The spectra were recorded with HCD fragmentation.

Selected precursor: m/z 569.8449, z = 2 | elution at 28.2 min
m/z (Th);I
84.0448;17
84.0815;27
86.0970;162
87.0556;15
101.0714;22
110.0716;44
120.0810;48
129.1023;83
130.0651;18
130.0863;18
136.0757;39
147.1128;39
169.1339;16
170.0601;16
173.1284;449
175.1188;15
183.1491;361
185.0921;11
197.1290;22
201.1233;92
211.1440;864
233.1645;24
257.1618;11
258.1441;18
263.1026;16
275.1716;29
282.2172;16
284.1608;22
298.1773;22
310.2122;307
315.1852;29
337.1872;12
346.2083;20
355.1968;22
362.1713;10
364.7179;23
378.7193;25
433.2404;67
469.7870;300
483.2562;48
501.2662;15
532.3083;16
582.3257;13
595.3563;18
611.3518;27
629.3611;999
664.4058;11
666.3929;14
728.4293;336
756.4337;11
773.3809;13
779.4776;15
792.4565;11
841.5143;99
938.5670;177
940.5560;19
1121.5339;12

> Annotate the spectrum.
629.36 -> y6 | 211.14 -> internal-IP | 173.13 -> a2 | 183.15 -> internal-IP-CO | 728.43 -> y7 | 310.21 -> internal-PLV | 469.79 -> y9(2+) | 938.57 -> y9 | 86.10 -> immonium L/I | 841.51 -> y8 | 201.12 -> b2 | 129.10 -> y1-H2O | 433.24 -> y4 | 483.26 -> internal-PVSAQ | 147.11 -> y1 | 275.17 -> y2 | 315.19 -> y6(2+) | 84.08 -> immonium K-NH3 | 611.35 -> y6-H2O | 364.72 -> y7(2+) | 298.18 -> b3 | 355.20 -> internal-PVSA | 284.16 -> internal-PVS | 101.07 -> immonium Q | 197.13 -> internal-VP | 346.21 -> y3 | 258.14 -> y2-NH3 | 130.09 -> y1-NH3 | 84.04 -> immonium Q-NH3 | 532.31 -> y5 | 169.13 -> internal-VP-CO | 257.16 -> y2-H2O

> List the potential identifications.
SIPLVPVSAQK, probability 0.99

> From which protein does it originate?
Mitochondrial import receptor subunit TOM34 (TOMM34, Q15785), residues 146 to 156.

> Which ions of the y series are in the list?
y1, y2, y3, y4, y5, y6, y7, y8 and y9.

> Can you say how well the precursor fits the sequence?
m/z calculated: 569.8452. Resulting error: -0.4 ppm.

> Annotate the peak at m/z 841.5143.
The m/z 841.5143 peak is y8, meaning the last 8 residues (LVPVSAQK), charge 1+.